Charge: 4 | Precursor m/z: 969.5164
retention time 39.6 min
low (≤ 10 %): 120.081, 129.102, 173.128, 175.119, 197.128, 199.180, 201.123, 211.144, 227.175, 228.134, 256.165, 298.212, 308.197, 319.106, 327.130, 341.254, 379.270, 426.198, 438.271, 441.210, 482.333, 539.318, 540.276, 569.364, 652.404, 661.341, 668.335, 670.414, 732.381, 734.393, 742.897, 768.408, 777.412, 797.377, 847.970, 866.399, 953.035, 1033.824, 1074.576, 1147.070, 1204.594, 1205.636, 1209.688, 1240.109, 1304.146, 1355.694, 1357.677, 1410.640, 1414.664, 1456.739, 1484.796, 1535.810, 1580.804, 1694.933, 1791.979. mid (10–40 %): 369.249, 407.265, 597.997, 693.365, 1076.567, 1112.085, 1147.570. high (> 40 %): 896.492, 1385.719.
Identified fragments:
173.128 int. LS-CO
175.119 y1
197.128 int. VP
199.180 a2
201.123 int. LS
211.144 int. LP
227.175 b2
228.134 int. QV
256.165 int. IAA
298.212 b3
308.197 int. LPP
319.106 int. ASC(cam)
341.254 a4
369.249 b4
407.265 int. PPLV
441.210 int. PSQQ
482.333 b5
539.318 int. PAIKE
540.276 int. PSQQV
569.364 b6
597.997 y17+++
652.404 b7-H2O
661.341 y6
668.335 int. PSQQVQ
670.414 b7
693.365 y13++
732.381 y7
742.897 y14++
847.970 y16++
896.492 y17++
953.035 y18++
1076.567 y20++
1112.085 y21++
1209.688 b12
1385.719 y13
1484.796 y14
1535.810 b15-H2O
1694.933 y16
1791.979 y17
Best match: LIAALSTPSQQVQESVASC(cam)LPPLVPAIKEDAGGMIQR
Confidence in the match: 90%
Modified residues: carbamidomethylation on C19
Chemical formula: C168H284N46O54S2
Theoretical neutral mass: 3874.0332 Da
Backbone bonds with an ion: 17 of 36
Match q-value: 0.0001
From protein: Stalled ribosome sensor GCN1 (GCN1, Q92616)
Species: Homo sapiens

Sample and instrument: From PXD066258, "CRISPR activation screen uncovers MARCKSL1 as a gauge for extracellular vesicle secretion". Sampled organism(s): Homo sapiens. enzyme=trypsin. Ion dissociation was performed by HCD.